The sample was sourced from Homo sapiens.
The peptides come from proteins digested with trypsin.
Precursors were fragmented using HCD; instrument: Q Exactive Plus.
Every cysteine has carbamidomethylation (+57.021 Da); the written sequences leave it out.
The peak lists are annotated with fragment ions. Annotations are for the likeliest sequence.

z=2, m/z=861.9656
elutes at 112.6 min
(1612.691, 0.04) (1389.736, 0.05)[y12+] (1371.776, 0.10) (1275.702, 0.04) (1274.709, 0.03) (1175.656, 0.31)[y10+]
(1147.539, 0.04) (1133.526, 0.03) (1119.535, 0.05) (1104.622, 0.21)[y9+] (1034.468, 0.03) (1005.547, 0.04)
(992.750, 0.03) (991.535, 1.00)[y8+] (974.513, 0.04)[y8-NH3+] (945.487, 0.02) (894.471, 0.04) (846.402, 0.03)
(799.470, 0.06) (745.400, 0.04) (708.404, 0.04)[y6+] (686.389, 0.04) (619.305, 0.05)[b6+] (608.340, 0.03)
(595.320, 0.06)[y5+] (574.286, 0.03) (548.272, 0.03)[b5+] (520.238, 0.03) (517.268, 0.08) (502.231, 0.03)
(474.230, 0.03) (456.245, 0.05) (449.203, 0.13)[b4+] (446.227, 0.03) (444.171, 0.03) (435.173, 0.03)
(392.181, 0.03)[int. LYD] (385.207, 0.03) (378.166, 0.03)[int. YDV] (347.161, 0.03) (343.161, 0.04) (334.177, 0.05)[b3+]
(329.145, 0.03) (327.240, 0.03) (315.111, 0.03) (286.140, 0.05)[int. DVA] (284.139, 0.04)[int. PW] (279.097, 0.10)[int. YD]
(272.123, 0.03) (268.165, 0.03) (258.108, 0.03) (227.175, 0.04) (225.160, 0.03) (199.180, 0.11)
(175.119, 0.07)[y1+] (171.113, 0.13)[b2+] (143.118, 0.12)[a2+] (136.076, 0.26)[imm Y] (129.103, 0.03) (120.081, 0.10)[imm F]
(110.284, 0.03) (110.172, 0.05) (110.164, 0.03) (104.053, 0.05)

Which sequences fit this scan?
* GLYDVALPWLSSVFR, 99%

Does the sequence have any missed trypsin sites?
Zero.

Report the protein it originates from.
SH3 domain and tetratricopeptide repeat-containing protein 1 (SH3TC1, Q8TE82), residues 517 to 531.

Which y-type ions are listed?
y1, y5, y6, y8, y9, y10 and y12.

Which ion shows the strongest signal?
At m/z 991.535 the ion is y8+, which denotes the last 8 residues (PWLSSVFR), charge 1+.